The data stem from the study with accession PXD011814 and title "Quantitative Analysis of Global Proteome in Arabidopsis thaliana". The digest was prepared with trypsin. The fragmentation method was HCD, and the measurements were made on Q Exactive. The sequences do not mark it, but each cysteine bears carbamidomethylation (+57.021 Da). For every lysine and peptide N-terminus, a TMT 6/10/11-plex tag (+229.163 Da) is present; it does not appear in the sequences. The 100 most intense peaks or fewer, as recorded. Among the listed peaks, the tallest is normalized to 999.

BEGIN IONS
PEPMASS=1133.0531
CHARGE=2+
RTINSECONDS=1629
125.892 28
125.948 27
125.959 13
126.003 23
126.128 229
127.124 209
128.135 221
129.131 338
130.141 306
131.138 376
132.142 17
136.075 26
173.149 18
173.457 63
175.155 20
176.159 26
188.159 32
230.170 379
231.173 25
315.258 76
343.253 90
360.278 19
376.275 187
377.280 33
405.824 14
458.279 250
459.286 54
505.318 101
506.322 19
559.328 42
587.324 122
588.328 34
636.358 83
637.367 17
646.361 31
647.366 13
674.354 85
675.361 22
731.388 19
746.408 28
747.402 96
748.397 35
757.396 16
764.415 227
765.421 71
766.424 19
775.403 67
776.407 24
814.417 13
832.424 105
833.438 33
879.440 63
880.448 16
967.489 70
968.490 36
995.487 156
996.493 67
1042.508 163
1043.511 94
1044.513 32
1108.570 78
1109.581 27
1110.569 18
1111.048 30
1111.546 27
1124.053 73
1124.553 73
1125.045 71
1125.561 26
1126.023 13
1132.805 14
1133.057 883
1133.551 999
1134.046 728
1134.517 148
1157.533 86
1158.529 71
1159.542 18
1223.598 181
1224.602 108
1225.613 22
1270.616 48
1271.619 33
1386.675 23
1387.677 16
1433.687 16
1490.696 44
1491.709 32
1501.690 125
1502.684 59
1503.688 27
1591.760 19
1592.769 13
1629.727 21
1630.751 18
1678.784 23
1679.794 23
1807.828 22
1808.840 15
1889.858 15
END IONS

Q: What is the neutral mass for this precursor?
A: 2264.092 Da, from (m/z − 1.00728) × 2.

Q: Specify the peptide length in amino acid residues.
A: 15 residues.

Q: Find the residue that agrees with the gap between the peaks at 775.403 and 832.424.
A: Delta = 57.021; match: glycine (G) (residue mass 57.021).

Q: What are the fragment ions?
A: 126.128 reporter, 127.124 reporter, 128.135 reporter, 129.131 reporter, 130.141 reporter, 131.138 reporter, 132.142 reporter isotope, 136.075 Imm-Y, 230.170 whole tag, 231.173 whole tag isotope, 315.258 a1, 343.253 b1, 376.275 y1, 377.280 y1 isotope, 458.279 b2, 459.286 b2 isotope, 505.318 y2, 506.322 y2 isotope, 559.328 a3, 587.324 b3, 588.328 b3 isotope, 636.358 y3, 646.361 a4, 647.366 a4 isotope, 674.354 b4, 675.361 b4 isotope, 746.408 y4-H2O, 757.396 b5-H2O, 764.415 y4, 765.421 y4 isotope, 766.424 y4 2nd isotope, 775.403 b5, 776.407 b5 isotope, 814.417 b6-H2O, 832.424 b6, 879.440 y5, 880.448 y5 isotope, 967.489 a7, 968.490 a7 isotope, 995.487 b7, 996.493 b7 isotope, 1042.508 y6, 1043.511 y6 isotope, 1044.513 y6 2nd isotope, 1108.570 b8, 1109.581 b8 isotope, 1124.053 precursor-H2O^2, 1124.553 precursor-H2O^2 isotope, 1125.045 precursor-H2O^2 2nd isotope, 1133.057 precursor^2, 1133.551 precursor^2 isotope, 1134.046 precursor^2 2nd isotope, 1157.533 y7, 1158.529 y7 isotope, 1159.542 y7 2nd isotope, 1223.598 b9, 1224.602 b9 isotope, 1225.613 b9 2nd isotope, 1270.616 y8, 1271.619 y8 isotope, 1386.675 b10, 1387.677 b10 isotope, 1433.687 y9, 1490.696 y10, 1491.709 y10 isotope, 1501.690 b11, 1502.684 b11 isotope, 1503.688 b11 2nd isotope, 1591.760 y11, 1592.769 y11 isotope, 1678.784 y12, 1679.794 y12 isotope, 1807.828 y13, 1808.840 y13 isotope

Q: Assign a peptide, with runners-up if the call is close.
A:
1. LDESTGYIDYDQMEK, near certain

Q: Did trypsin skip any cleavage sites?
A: No, none.

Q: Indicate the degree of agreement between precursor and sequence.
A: -0.3 ppm, based on a calculated m/z of 1133.0535.